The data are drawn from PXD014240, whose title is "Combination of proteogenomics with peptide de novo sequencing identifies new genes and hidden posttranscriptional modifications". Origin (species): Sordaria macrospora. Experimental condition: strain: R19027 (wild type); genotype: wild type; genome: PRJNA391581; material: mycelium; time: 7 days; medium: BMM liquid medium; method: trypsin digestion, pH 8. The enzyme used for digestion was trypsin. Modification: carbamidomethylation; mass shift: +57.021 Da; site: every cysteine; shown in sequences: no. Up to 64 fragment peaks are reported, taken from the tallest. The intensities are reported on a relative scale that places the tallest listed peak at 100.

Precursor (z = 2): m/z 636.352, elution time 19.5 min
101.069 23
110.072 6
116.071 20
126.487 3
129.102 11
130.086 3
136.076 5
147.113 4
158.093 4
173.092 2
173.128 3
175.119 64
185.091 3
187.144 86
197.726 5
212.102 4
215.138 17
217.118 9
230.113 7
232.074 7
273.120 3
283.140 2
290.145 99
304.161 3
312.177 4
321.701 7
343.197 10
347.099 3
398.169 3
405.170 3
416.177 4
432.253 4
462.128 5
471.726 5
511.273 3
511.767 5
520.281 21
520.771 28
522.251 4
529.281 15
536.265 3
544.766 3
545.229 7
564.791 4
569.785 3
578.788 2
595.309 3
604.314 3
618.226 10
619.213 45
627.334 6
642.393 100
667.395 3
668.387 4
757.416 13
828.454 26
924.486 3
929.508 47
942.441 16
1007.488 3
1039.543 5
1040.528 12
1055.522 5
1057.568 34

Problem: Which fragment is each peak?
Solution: y1 +R = 175.119 | y2 +E = 304.161 | y3 +K = 432.253 | y5 +PL = 642.393 | y5++ = 321.701 | y6 +D = 757.416 | y7 +A = 828.454 | y8 +T = 929.508 | y9 +Q = 1057.568 | y9++ = 529.281 | b2 +TI = 215.138 | b3 +Q = 343.197 | y1-NH3 = 158.093 | y9-H2O = 1039.543 | y9-NH3 = 1040.528 | y9-H2O++ = 520.281 | y9-NH3++ = 520.771 | a2 = 187.144 | parent-H2O++ = 627.334 | internal TA = 173.092 | internal QT-H2O = 212.102 | internal QT = 230.113 | internal QTAD = 416.177

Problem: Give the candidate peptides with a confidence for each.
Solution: TIQTADPLKER
Est. probability: 99%
Alternative assignments: nothing close

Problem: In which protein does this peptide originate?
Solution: 6-phosphofructo-2-kinase domain-containing protein (SMACR_03247, A0A8S9A1F6), residues 337 to 347.

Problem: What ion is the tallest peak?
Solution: At m/z 642.393: y5, corresponding to the last 5 residues (PLKER), charge 1+.

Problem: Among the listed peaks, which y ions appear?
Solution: y1, y2, y3, y5, y6, y7, y8 and y9.